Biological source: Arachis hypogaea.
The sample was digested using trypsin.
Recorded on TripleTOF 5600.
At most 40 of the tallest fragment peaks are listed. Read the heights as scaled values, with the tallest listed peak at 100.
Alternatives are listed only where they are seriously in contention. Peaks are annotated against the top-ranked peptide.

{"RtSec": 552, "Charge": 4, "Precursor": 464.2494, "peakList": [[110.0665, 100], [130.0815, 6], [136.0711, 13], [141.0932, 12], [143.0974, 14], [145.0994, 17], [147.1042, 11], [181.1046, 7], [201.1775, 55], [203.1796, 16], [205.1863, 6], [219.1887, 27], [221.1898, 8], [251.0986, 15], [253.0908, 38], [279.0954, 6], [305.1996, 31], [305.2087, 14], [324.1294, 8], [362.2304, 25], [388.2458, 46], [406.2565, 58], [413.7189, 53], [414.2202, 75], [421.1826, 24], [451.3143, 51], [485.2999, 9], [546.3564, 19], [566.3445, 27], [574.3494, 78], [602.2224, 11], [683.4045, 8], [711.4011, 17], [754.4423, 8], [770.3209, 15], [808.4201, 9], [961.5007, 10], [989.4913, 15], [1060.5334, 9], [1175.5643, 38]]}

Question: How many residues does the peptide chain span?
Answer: 11 amino acid residues.

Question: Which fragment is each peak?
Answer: b3 at 574.3494, b1 at 406.2565, b5^2 at 413.7189, y1 at 451.3143, b8 at 1175.5643, y2 at 566.3445, internal PAHD at 421.1826, a3 at 546.3564, b4 at 711.4011, b6 at 989.4913, tag ion at 305.2087, a6 at 961.5007, b5-H2O at 808.4201, b2-H2O at 485.2999, b7 at 1060.5334, internal AHD at 324.1294

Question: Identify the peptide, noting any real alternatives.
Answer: [iTRAQ8plex]-TPAHDYADLDK[iTRAQ8plex]
Confidence: 99%

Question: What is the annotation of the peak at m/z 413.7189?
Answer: m/z 413.7189 represents b5^2, namely the first 5 residues (TPAHD), charge 2+.

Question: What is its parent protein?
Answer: Tyrosinase copper-binding domain-containing protein (Ahy_A03g010959, A0A445DP80), residues 129 to 139; it is shared, with other genes numbering 1.